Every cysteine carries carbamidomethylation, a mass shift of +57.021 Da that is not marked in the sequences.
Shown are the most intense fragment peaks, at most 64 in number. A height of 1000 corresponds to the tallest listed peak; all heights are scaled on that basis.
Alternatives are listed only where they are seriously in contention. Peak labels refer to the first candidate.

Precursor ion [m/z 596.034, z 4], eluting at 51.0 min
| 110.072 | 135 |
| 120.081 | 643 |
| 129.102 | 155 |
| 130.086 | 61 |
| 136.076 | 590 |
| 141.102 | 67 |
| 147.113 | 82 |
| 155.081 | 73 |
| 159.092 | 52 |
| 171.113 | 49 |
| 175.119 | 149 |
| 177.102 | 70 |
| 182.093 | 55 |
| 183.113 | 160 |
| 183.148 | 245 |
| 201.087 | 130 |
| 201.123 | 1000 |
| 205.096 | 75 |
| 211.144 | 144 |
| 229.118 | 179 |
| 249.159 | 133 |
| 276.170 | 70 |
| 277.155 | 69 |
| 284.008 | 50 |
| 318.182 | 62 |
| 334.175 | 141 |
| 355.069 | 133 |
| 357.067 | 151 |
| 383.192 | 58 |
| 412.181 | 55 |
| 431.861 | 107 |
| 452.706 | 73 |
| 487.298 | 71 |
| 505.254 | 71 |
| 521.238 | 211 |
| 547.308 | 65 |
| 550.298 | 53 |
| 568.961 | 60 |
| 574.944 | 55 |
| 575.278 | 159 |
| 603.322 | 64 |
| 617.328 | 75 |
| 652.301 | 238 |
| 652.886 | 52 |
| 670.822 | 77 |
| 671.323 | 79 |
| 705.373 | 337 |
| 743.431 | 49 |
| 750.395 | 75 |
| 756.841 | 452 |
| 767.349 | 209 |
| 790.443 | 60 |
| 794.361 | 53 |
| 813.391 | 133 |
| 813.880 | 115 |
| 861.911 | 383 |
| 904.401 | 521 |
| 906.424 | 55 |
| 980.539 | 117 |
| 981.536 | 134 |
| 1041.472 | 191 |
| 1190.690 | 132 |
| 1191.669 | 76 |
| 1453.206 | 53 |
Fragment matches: imm H = 110.072 | imm F = 120.081 | imm W = 159.092 | int. LG = 171.113 | y1 = 175.119 | int. PL-CO = 183.148 | int. AE = 201.087 | a2 = 201.123 | int. PL = 211.144 | b2 = 229.118 | int. PLGD = 383.192 | y7^2 = 452.706 | y4 = 505.254 | y8^2 = 521.238 | y14^3 = 574.944 | y14^3 M+1 = 575.278 | y10^2 = 670.822 | y10^2 M+1 = 671.323 | y12^2 = 756.841 | y6 = 767.349 | y13^2 = 813.391 | y14^2 = 861.911 | y7 = 904.401 | y8 = 1041.472
Best hit: DLQAETPLGDLWHHDFWGSR at M+1 (probable, 90%)
Modified residues: none | Elemental formula: C108H150N30O32 | Protein: Protein O-mannosyl-transferase TMTC4 (TMTC4, Q5T4D3) | Protein positions: 55-74 | Organism: Homo sapiens | Measured neutral mass: 2380.107 Da (M+1 peak) | Order not shown by the fragments: D1-L2, Q3-T6, G9-D10, L11-W12, D15-F16, W17-S19

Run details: Sample from Homo sapiens. The sample was digested using trypsin. Fragmentation by HCD.